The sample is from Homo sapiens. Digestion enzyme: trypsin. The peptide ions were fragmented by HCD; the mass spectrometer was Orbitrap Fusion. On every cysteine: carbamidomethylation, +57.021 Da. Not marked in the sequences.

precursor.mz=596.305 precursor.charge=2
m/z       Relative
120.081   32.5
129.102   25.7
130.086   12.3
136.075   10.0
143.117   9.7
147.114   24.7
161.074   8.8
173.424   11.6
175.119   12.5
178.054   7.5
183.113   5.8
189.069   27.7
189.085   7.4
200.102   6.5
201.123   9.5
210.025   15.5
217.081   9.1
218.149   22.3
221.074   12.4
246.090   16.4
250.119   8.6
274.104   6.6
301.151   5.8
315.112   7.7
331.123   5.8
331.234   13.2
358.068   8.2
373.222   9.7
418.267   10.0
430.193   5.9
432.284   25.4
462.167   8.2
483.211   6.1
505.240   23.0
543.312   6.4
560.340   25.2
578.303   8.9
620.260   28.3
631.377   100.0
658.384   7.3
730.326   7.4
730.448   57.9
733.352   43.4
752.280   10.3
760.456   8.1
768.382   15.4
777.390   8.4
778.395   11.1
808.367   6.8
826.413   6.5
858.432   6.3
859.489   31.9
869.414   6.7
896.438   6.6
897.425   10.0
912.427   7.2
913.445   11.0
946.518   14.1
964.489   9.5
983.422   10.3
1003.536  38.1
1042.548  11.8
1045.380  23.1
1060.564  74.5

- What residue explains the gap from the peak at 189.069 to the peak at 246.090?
  Observed 57.021, residue mass 57.021, matched to glycine (G).

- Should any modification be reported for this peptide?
  None to report.

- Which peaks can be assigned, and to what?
  129.10	y1-H2O
130.09	y1-NH3
147.11	y1
161.07	a2
189.07	b2
189.09	int. SE-CO
200.10	int. AQ
201.12	y2-NH3
217.08	int. SE
218.15	y2
246.09	b3
274.10	int. GSE
301.15	int. AQT
315.11	b4-H2O
331.12	int. GGSE
331.23	y3
432.28	y4
462.17	b5
543.31	y5-NH3
560.34	y5
631.38	y6
730.45	y7
859.49	y8
946.52	y9
1003.54	y10
1042.55	y11-H2O
1060.56	y11

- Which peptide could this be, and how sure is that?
  1. MGGSEVAQTLAK	99%